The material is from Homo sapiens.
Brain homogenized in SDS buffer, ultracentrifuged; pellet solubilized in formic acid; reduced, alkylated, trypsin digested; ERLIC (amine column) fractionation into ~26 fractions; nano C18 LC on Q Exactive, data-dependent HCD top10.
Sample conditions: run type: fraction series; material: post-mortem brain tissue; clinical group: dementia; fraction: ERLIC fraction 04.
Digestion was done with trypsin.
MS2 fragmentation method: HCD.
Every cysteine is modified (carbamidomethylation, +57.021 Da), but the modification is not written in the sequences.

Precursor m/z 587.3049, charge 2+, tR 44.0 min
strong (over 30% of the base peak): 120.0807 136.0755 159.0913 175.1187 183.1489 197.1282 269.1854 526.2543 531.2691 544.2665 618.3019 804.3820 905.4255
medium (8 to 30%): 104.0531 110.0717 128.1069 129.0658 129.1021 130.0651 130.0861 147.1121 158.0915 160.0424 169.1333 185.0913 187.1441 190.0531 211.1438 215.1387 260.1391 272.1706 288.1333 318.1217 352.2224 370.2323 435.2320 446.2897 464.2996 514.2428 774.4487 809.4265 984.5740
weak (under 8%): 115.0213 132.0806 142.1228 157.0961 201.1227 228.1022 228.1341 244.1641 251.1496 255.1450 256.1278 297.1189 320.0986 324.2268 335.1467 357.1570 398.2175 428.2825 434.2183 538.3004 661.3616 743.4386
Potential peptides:
- [Acetyl]-LITWSPVCR 0.99
Molecular formula: C53H84N14O14S
Mass error: -5.1 ppm
Cleavages seen: 7 of 8
From protein: Glutathione peroxidase 1 (GPX1, P07203)
Position in protein: 149-157
Organism: Homo sapiens
Observed mass: 1172.595 Da
Peaks accounted for: {"y5": 618.3019, "y7": 905.4255, "y6": 804.3820, "y4": 531.2691, "b2": 269.1854, "y1": 175.1187, "immonium W": 159.0913, "b3-H2O": 352.2224, "a1": 128.1069, "y4-NH3": 514.2428, "y2-NH3": 318.1217, "b3": 370.2323, "y1-NH3": 158.0915, "y2": 335.1467, "PVC internal": 357.1570, "y3": 434.2183, "b4-H2O": 538.3004}